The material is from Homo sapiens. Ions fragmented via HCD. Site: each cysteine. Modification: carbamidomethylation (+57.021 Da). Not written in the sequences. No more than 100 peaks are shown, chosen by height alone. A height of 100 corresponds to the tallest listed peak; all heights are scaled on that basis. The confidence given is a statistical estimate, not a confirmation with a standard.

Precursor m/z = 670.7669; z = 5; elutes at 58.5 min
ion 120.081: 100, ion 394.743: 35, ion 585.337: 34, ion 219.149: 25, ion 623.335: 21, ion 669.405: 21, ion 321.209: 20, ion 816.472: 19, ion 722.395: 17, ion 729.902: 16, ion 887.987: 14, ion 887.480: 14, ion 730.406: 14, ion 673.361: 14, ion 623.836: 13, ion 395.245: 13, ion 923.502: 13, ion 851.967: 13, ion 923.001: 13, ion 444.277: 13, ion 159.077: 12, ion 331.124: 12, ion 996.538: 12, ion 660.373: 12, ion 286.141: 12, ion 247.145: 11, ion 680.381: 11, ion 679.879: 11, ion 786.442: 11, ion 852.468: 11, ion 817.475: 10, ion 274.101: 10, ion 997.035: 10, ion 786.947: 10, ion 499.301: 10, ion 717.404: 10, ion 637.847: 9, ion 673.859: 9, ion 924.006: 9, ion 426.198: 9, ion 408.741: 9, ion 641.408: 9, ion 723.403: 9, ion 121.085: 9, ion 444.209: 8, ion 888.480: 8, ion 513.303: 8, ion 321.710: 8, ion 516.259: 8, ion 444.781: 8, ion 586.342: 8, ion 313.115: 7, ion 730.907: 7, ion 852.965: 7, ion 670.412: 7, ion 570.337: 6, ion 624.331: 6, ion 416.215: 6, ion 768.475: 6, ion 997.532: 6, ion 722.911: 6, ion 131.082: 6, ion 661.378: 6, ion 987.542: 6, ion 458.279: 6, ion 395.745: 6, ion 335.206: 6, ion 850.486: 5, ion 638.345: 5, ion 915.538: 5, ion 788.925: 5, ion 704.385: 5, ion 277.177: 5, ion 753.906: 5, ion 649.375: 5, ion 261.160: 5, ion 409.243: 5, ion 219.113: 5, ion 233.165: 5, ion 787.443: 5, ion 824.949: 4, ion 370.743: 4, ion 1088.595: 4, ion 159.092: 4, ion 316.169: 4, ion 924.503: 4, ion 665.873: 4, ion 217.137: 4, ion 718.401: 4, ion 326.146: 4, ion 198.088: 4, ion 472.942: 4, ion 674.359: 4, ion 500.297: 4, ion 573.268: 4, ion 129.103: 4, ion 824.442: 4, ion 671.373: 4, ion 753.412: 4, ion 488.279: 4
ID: RKVDAVFVGTGDLFAAMLLAWTHKHPNNLK (0.99)
Modified residues: none
Formula: C154H241N43O39S
Share of listed intensity explained: 70%
Bonds covered: 20 of 29
From protein: Pyridoxal kinase (PDXK, O00764)
Position in protein: 224-253
Neutral mass: 3348.798 Da
Residues whose order the peaks leave open: R1-D4, G9-D12, N27-K30
Identified fragments: 120.081 -> immonium F; 121.085 -> immonium F M+1; 129.103 -> y1-H2O; 131.082 -> GT-CO internal; 159.077 -> GT internal; 159.092 -> immonium W; 219.113 -> FA internal; 219.149 -> VF-CO internal; 233.165 -> LF-CO internal; 247.145 -> VF internal; 261.160 -> LF internal; 274.101 -> TGD internal; 286.141 -> VDA internal; 316.169 -> AML internal; 326.146 -> PNN internal; 331.124 -> GTGD internal; 335.206 -> b6++; 408.741 -> b7++; 409.243 -> b7++ M+1; 458.279 -> b8++; 488.279 -> y4; 499.301 -> b4; 570.337 -> b5; 585.337 -> y5; 586.342 -> y5 M+1; 623.335 -> b12++; 623.836 -> b12++ M+1; 637.847 -> y10++; 638.345 -> y10++ M+1; 673.361 -> y11++; 673.859 -> y11++ M+1; 674.359 -> y11++ M+2; 679.879 -> b13++; 680.381 -> b13++ M+1; 722.395 -> y6; 723.403 -> y6 M+1; 729.902 -> y12++; 730.406 -> y12++ M+1; 730.907 -> y12++ M+2; 753.412 -> b14++; 786.442 -> y13++; 786.947 -> y13++ M+1; 787.443 -> y13++ M+2; 788.925 -> b15++; 816.472 -> b7; 817.475 -> b7 M+1; 824.442 -> b16++; 824.949 -> b16++ M+1; 850.486 -> y7; 851.967 -> y14++; 852.468 -> y14++ M+1; 852.965 -> y14++ M+2; 887.480 -> y15++; 887.987 -> y15++ M+1; 915.538 -> b8; 923.001 -> y16++; 923.502 -> y16++ M+1; 924.006 -> y16++ M+2; 924.503 -> y16++ M+3; 987.542 -> y8; 996.538 -> y17++; 997.035 -> y17++ M+1; 997.532 -> y17++ M+2; 1088.595 -> y9